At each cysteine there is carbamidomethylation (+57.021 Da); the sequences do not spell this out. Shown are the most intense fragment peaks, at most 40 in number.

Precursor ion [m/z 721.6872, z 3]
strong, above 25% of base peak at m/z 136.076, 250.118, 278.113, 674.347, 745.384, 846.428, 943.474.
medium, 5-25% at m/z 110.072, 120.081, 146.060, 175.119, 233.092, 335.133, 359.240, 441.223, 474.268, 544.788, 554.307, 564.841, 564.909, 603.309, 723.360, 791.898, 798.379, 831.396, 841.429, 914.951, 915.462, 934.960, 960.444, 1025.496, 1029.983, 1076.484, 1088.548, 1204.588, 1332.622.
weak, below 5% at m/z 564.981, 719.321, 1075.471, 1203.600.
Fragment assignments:
110.072 immonium H
120.081 immonium F
136.076 immonium Y
250.118 a2
278.113 b2
335.133 b3
441.223 int(GFVH)
544.788 y10++
723.360 y13++
791.898 y14++
841.429 y15++
914.951 y16++
934.960 y17-NH3++
943.474 y17++
960.444 b8
1075.471 b9
1088.548 y10
1203.600 b10
1332.622 y12
First choice: NYGFVHIEDKTAAEDAIRN (confidence 99%)
Molecular formula: C94H143N27O32
Precursor error: +0.2 ppm
Share of listed intensity explained: 54%
Cleavages seen: 9 of 18
Measured neutral mass: 2162.040 Da
Stretches of unproven order: N1-Y2, T11-N19

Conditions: Derived from Homo sapiens. Sample details: strain: Jurkat; extract: K-GG peptide immunoprecipitation; method: SILAC triple labelling (light/medium/heavy), basic reversed-phase fractionation; fraction: basic reversed-phase fraction 6. Spectra were acquired by HCD fragmentation.